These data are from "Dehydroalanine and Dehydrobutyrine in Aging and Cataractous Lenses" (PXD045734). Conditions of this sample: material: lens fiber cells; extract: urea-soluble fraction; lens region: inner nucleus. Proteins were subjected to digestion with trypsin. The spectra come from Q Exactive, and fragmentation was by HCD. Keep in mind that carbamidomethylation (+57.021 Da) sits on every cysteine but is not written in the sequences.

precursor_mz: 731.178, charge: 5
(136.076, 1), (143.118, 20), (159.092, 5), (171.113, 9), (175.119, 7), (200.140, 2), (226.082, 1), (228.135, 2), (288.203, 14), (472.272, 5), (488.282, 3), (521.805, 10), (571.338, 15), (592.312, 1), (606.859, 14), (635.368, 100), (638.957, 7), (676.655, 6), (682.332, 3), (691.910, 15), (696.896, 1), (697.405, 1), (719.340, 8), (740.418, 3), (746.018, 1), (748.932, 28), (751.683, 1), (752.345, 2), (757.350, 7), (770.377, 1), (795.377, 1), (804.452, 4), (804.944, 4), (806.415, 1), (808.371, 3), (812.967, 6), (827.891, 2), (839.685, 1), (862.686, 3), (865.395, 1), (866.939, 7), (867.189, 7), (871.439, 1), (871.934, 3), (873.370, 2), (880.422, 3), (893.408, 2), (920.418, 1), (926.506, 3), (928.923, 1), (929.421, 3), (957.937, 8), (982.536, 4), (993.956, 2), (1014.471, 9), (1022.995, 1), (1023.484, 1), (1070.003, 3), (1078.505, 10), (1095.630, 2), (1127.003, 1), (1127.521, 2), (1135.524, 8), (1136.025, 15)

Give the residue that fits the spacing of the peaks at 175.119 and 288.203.
The two peaks differ by 113.084; this matches leucine or isoleucine (L/I), residue mass 113.084.

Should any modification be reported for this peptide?
No, none.

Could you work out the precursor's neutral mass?
With 1.00728 as the proton mass, (m/z − 1.00728) × 5 = 3650.854 Da.

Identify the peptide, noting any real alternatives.
GLENTLHDAKHWHDMELQNLGAVVGRLEAELR (prob. 99%)

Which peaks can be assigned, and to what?
a2 143.118
imm. W 159.092
b2 171.113
y1 175.119
internal AK 200.140
internal NL 228.135
y2 288.203
y8(2+) 472.272
y4 488.282
y9(2+) 521.805
y10(2+) 571.338
y11(2+) 606.859
y12(2+) 635.368
b16(3+) 638.957
b17(3+) 676.655
y13(2+) 691.910
b18(3+) 719.340
y14-NH3(2+) 740.418
y14(2+) 748.932
b19(3+) 757.350
b13(2+) 770.377
y15-NH3(2+) 804.452
y15(2+) 812.967
b14(2+) 827.891
b8 880.422
b15(2+) 893.408
y8-NH3 926.506
b16(2+) 957.937
b17(2+) 1014.471
b18(2+) 1078.505
b19-NH3(2+) 1127.003
b19(2+) 1135.524
b19(2+) isotope 1136.025